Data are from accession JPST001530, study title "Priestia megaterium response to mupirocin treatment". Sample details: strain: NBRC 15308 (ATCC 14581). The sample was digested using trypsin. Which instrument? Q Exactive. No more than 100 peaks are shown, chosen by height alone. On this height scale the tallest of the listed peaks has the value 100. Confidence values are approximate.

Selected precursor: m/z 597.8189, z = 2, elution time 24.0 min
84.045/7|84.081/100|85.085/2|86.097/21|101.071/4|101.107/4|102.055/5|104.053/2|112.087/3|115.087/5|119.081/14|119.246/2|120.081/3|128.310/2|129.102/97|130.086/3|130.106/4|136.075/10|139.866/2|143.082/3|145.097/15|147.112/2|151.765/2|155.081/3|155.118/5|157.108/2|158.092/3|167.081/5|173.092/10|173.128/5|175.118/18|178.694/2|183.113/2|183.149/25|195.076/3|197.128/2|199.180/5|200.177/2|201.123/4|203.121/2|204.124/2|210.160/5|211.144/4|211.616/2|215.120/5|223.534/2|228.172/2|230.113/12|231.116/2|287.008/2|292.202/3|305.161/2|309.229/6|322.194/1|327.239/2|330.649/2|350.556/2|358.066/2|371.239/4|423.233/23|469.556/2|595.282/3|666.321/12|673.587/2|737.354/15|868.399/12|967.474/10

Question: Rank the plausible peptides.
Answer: KVVMAAGDTFR
Posterior probability: 99%
Close rivals: none close

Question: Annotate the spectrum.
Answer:
* 84.081 = imm K-NH3
* 85.085 = imm K-NH3 iso1
* 101.107 = a(1)
* 104.053 = imm M
* 112.087 = imm R-NH3
* 120.081 = imm F
* 157.108 = y(1)-H2O
* 158.092 = y(1)-NH3
* 175.118 = y(1)
* 200.177 = a(2)
* 210.160 = b(2)-H2O
* 211.144 = b(2)-NH3
* 228.172 = b(2)
* 305.161 = y(2)-NH3
* 309.229 = b(3)-H2O
* 322.194 = y(2)
* 327.239 = b(3)
* 423.233 = y(3)
* 595.282 = y(5)
* 666.321 = y(6)
* 737.354 = y(7)
* 868.399 = y(8)
* 967.474 = y(9)

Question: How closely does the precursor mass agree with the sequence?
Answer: The theoretical value, m/z 597.8186, yields a relative error of +0.5 ppm.

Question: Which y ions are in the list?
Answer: y1, y2, y3, y5, y6, y7, y8 and y9.

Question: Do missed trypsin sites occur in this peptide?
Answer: 1 left uncut: after K1.

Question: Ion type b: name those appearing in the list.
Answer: b2 and b3.